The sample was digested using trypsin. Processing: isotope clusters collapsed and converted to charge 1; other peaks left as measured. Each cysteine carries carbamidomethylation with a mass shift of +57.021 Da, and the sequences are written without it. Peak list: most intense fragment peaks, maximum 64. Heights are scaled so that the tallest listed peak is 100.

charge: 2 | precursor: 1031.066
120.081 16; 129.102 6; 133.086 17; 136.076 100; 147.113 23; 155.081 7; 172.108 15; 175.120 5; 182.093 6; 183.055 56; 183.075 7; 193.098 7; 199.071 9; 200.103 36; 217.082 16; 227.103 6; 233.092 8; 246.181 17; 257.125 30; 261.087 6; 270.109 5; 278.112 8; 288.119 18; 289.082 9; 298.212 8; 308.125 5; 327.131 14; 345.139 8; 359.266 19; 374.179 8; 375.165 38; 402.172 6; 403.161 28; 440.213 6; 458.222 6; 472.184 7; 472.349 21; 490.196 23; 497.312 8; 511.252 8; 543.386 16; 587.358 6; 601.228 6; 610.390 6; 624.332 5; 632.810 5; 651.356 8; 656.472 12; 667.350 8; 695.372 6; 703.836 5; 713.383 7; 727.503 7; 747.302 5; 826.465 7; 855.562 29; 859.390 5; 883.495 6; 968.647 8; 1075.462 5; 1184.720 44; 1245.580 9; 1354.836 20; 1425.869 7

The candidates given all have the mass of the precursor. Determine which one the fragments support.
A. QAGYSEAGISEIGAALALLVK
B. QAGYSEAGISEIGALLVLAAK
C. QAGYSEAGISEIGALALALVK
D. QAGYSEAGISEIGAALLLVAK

A.

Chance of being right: 99%
Peaks accounted for: 129.102: y1-H2O, 136.076: imm. Y, 147.113: y1, 172.108: a2, 182.093: b2-H2O, 183.075: b2-NH3, 199.071: internal SE-H2O, 200.103: b2, 217.082: internal SE, 246.181: y2, 257.125: b3, 270.109: internal SEA-H2O, 288.119: internal SEA, 298.212: internal LAL, 308.125: internal GYS, 345.139: internal SEAG, 359.266: y3, 402.172: b4-H2O, 403.161: b4-NH3, 472.349: y4, 490.196: b5-NH3, 543.386: y5, 656.472: y6, 727.503: y7, 747.302: b8-NH3, 855.562: y9, 859.390: b9-H2O, 968.647: y10, 1075.462: b11-H2O, 1184.720: y12, 1245.580: b13-H2O, 1354.836: y14, 1425.869: y15